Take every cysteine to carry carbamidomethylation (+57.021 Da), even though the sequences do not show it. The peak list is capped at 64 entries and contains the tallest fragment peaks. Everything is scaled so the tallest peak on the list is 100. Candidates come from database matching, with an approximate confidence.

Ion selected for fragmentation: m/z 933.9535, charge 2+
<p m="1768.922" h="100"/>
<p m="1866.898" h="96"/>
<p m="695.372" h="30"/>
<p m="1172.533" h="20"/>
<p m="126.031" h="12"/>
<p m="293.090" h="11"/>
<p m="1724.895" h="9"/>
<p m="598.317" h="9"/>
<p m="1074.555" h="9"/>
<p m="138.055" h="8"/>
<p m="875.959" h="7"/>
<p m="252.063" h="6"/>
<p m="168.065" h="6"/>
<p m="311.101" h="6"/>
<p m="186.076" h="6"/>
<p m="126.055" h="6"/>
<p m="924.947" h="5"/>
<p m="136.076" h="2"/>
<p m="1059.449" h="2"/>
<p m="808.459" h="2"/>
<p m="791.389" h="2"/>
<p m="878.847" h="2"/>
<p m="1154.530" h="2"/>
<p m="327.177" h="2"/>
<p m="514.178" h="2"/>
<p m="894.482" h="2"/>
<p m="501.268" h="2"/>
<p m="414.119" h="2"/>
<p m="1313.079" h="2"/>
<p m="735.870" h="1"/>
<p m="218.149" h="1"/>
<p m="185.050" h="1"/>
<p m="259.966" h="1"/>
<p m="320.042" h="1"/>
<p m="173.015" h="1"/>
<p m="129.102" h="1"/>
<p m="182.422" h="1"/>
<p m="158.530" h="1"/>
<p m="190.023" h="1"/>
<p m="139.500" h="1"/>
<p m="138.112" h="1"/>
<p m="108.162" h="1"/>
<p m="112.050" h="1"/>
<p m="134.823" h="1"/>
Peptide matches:
* RTSASFS[+79.9663]IELPPPGEAK (confidence 30%)
* RTS[+79.9663]ASFSIELPPPGEAK (confidence 25%)
* RTSAS[+79.9663]FSIELPPPGEAK (confidence 25%)
* RT[+79.9663]SASFSIELPPPGEAK (confidence 10%)
Localization is not certain.
Protein match: G-protein coupled receptors family 1 profile domain-containing protein (A0A913X7H3)
Neutral mass: 1865.892 Da
Fragment matches, taking the likeliest candidate: [(129.102, "y1-18"), (218.149, "y2"), (327.177, "b3-18"), (501.268, "y5"), (598.317, "y6"), (695.372, "y7"), (808.459, "y8"), (924.947, "parent-18(2+)"), (1059.449, "b9"), (1074.555, "b10-98"), (1154.530, "b10-18"), (1172.533, "b10"), (1866.898, "parent")]

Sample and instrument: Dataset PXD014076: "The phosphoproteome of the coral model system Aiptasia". This one is from Exaiptasia diaphana. Sample conditions: material: whole anemones; extract: TiO2 phosphopeptide enrichment after high pH fractionation. The peptides result from digestion with trypsin. Note that fragments of known charge are reported as if singly charged.